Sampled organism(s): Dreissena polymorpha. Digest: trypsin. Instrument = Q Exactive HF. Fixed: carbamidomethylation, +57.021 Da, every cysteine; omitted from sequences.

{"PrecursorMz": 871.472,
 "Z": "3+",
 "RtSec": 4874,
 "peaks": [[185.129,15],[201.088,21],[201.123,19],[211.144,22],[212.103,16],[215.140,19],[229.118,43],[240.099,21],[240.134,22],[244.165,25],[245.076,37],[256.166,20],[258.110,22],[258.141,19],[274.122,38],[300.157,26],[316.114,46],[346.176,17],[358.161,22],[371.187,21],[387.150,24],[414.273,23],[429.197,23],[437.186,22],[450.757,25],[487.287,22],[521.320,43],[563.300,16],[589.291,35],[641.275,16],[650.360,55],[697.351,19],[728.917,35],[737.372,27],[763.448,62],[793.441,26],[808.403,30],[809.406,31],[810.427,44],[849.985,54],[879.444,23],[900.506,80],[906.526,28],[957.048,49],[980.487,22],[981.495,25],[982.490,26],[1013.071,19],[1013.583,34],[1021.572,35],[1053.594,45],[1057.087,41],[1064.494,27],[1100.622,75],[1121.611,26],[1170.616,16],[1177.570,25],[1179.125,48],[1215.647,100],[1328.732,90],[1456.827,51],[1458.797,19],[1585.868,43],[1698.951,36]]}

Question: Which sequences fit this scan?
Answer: AALDEAETILEKIDSLHLEFAKR, 99%

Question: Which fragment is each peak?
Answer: 1215.647: y10; 1328.732: y11; 900.506: y7; 1100.622: y9; 763.448: y6; 650.360: y5; 849.985: y14²⁺; 1456.827: y12; 957.048: y16²⁺; 1179.125: y20²⁺; 316.114: int(DEA); 521.320: y4; 1585.868: y13; 229.118: int(LD); 1057.087: y18²⁺; 245.076: int(DE); 1698.951: y14; 1021.572: y17²⁺; 728.917: y12²⁺; 1013.583: y8; 906.526: y15²⁺; 300.157: int(ALD); 793.441: y13²⁺; 1121.611: y19²⁺; 450.757: y7²⁺; 429.197: int(ALDE); 358.161: int(LDE); 201.088: int(EA); 256.166: b3; 215.140: int(TI); 201.123: int(SL); 1170.616: y20-NH3²⁺; 185.129: int(AL)